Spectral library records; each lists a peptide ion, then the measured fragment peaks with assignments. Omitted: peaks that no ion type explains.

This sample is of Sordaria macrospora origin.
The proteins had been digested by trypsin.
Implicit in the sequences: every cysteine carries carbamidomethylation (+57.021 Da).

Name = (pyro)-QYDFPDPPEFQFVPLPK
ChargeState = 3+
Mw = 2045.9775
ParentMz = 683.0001
147.112: 6 y1, 185.092: 8 int(PD-CO), 195.113: 7 int(PP), 213.087: 20 int(PD), 226.155: 13 y2-H2O, 227.102: 7 int(PE), 244.165: 89 y2, 247.108: 26 a2,
275.103: 23 b2, 276.134: 5 int(FQ), 324.155: 28 int(PPE), 390.129: 38 b3, 454.302: 50 y4, 471.224: 5 int(PPEF), 536.237: 7 int(PDPPE), 553.375: 10 y5,
599.280: 12 int(PPEFQ), 601.330: 4 y10^2, 700.439: 31 y6, 828.493: 9 y7, 975.553: 10 y8, 1104.597: 4 y9, 1201.664: 18 y10, 1281.693: 4 y11-NH3,
1298.697: 100 y11
END
Match confidence: confident, 99%